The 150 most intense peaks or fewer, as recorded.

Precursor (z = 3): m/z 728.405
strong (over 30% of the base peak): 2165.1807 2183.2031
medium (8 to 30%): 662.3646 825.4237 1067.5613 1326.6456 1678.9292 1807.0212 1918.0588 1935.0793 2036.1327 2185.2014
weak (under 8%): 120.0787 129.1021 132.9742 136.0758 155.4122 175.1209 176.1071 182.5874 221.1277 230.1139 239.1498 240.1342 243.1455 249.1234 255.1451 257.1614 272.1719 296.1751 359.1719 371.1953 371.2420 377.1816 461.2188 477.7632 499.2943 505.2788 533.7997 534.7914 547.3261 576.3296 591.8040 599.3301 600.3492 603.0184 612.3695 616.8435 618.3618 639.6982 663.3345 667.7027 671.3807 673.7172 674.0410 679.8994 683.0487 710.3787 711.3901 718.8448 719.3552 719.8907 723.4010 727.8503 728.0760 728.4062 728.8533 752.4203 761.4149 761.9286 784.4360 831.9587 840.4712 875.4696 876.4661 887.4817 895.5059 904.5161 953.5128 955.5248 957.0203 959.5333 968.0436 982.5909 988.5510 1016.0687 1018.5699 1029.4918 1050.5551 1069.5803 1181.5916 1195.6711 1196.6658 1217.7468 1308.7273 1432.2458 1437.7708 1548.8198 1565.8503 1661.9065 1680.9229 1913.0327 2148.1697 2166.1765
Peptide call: FTQKLQELKNKYYQVPR
Certainty: 0.99
Not ruled out: none close
Modifications: none
Elemental formula: C101H159N27O27
Source protein: Guanylate-binding protein 2 (GBP2, P32456)
Residues: 434-450
Taxon: Homo sapiens
Order taken from the database: none
Assignments: 175.1209 = y1, 272.1719 = y2, 371.2420 = y3, 499.2943 = y4, 662.3646 = y5, 825.4237 = y6, 953.5128 = y7, 1067.5613 = y8, 1195.6711 = y9, 1308.7273 = y10, 1437.7708 = y11, 1565.8503 = y12, 1678.9292 = y13, 1807.0212 = y14, 1935.0793 = y15, 968.0436 = y15++, 2036.1327 = y16, 1018.5699 = y16++, 249.1234 = b2, 377.1816 = b3, 505.2788 = b4, 618.3618 = b5, 875.4696 = b7, 988.5510 = b8, 679.8994 = b11++, 761.4149 = b12++, 255.1451 = y2-NH3, 1050.5551 = y8-NH3, 710.3787 = y11-H2O++, 1548.8198 = y12-NH3, 1661.9065 = y13-NH3, 895.5059 = y14-NH3++, 1918.0588 = y15-NH3, 959.5333 = y15-NH3++, 359.1719 = b3-H2O, 600.3492 = b5-H2O, 671.3807 = b11-NH3++, 752.4203 = b12-H2O++, 221.1277 = a2, 728.4062 = p+++, 2183.2031 = p, 230.1139 = TQ internal, 243.1455 = KN internal, 257.1614 = QK internal, 371.1953 = LQE internal, 120.0787 = F immonium, 136.0758 = Y immonium, 876.4661 = b7 isotope, 1196.6658 = y9 isotope

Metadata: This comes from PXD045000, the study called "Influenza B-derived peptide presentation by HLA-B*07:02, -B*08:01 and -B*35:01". organism=Homo sapiens. Experimental condition: strain: C1R.B*07:02; material: B-lymphoblastoid cells; genotype: transfected with HLA-B*07:02; treatment: uninfected; extract: HLA class I peptides immunopurified with W6/32 antibody; fraction: pool 7. The analysis was done without digesting the sample with a protease. Instrument: Q Exactive.